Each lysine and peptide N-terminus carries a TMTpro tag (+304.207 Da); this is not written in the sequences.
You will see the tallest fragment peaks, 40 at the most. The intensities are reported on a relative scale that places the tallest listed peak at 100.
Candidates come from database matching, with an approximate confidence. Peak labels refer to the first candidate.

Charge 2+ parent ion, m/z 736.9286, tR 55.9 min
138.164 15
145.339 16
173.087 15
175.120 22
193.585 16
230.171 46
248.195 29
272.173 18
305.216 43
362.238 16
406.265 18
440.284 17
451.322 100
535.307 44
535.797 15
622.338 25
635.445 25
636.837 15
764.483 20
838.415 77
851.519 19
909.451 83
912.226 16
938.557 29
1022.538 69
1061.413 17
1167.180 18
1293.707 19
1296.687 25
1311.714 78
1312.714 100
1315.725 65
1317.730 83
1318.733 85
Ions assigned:
mz,ion
451.322,y1
909.451,b6
838.415,b5
1022.538,b7
535.307,b2
305.216,cleaved tag
938.557,y6
622.338,b3
635.445,y3
764.483,y4
851.519,y5
406.265,b1
Hits:
1. TESSEALK (99%)
Error: +3.2 ppm | Explained intensity: 43% | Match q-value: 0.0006 | From protein: Microtubule-associated protein 1A (Map1a, Q9QYR6) | Position in protein: 382-389 | Organism: Mus musculus | Neutral mass: 1471.843 Da

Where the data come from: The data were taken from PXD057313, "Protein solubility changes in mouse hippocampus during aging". Sampled organism(s): Mus musculus. Sample details: run type: fraction series; material: hippocampus; fraction: 34. Enzyme used for proteolysis: trypsin. The measurements used Orbitrap Exploris 480 as the mass spectrometer and HCD for fragmentation.